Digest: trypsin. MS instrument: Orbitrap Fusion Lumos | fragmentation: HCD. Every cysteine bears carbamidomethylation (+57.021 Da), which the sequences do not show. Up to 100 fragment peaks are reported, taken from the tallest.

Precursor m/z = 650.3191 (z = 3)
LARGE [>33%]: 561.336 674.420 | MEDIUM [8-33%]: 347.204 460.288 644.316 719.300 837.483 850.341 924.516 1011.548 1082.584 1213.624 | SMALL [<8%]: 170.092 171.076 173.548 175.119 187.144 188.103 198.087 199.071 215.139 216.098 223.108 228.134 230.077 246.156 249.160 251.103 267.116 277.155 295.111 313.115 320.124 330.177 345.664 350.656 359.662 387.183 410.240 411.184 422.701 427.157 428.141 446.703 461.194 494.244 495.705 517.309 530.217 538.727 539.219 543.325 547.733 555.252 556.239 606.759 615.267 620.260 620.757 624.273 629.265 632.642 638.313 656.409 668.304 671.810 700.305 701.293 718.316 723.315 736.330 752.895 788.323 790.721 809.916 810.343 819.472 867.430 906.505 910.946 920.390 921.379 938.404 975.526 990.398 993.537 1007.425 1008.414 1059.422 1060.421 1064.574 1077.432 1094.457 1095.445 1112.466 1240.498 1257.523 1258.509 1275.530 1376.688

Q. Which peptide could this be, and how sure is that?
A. QSN[+0.9840]NKYMASSYLTLTAR, very likely, 90%; alternatively QSNN[+0.9840]KYMASSYLTLTAR, long shot, 10%

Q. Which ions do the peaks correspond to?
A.
561.34,y5
674.42,y6
460.29,y4
837.48,y7
1011.55,y9
924.52,y8
347.20,y3
1082.58,y10
719.30,b6-NH3
644.32,prec-H2O³⁺
1213.62,y11
850.34,b7-NH3
1095.45,b10-NH3
1376.69,y12
921.38,b8-NH3
175.12,y1
1258.51,b11-NH3
223.11,internal SY-CO
246.16,y2
249.16,internal YL-CO
215.14,internal LT
656.41,y6-H2O
910.95,y16²⁺
187.14,internal LT-CO
216.10,b2
555.25,b5-H2O
1112.47,b10
1094.46,b10-H2O
547.73,b10-H2O²⁺
188.10,a2
313.12,b3-H2O
920.39,b8-H2O
1275.53,b11
330.18,y3-NH3
543.33,y5-H2O
1257.52,b11-H2O
867.43,y15²⁺
993.54,y9-H2O
267.12,internal YM-CO
906.51,y8-H2O
1008.41,b9-NH3
251.10,internal SY
428.14,b4-NH3
629.27,b11-H2O²⁺
198.09,b2-H2O
427.16,b4-H2O
809.92,y14²⁺
556.24,b5-NH3
199.07,b2-NH3
752.90,y13²⁺
819.47,y7-H2O
461.19,b8-NH3²⁺
736.33,b6
494.24,internal KYMA
410.24,y7-H2O²⁺
1007.43,b9-H2O
1064.57,y10-H2O
938.40,b8
277.16,internal YL
230.08,internal N[+0.9840]N
295.11,internal YM
718.32,b6-H2O
359.66,b6-H2O²⁺

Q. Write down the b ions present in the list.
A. b2, b6, b8, b10 and b11.

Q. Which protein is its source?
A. Ig lambda-1 chain C region (P01843), residues 60 to 76; the same sequence is also encoded elsewhere (other genes: 4).

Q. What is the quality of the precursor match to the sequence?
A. Referenced to the computed m/z of 650.3193, the error is -0.3 ppm.

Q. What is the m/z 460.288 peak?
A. The ion observed at m/z 460.288 is y4. It represents the last 4 residues (LTAR), charge 1+.